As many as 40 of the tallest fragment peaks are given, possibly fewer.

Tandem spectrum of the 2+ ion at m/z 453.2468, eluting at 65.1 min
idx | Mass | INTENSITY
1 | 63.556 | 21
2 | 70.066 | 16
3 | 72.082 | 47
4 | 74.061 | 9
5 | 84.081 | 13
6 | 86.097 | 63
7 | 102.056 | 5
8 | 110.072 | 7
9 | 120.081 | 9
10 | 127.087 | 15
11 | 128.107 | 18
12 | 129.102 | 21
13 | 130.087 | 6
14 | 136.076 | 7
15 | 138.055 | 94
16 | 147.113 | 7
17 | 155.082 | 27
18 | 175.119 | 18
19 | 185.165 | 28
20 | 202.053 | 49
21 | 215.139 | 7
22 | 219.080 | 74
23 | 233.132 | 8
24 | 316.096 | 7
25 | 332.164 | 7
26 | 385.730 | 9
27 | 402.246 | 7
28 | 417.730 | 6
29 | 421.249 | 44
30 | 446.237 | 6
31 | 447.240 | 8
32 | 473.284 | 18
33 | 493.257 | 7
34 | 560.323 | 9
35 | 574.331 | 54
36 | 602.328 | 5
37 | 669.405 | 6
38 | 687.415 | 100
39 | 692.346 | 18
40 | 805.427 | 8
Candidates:
- AM[+15.9949]LTANLR | 99%
Modifications: oxidation on M2
Elemental formula: C37H68N12O12S
Mass error: -1.1 ppm
Explained intensity: 50%
Protein's organism: Drosophila melanogaster
Marked peaks: 74.061 is immonium T, 86.097 is immonium L/I, 155.082 is b2-CH4SO, 175.119 is y1, 219.080 is b2, 332.164 is b3, 385.730 is y7-CH4SO++, 402.246 is y3, 417.730 is y7++, 421.249 is precursor-CH4SO++, 473.284 is y4, 574.331 is y5, 669.405 is y6-H2O, 687.415 is y6

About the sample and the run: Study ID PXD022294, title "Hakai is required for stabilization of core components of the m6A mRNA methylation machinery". The origin of the sample is Drosophila melanogaster. The enzyme used for digestion was trypsin. For these measurements the instrument was Q Exactive Plus and fragmentation was done by HCD.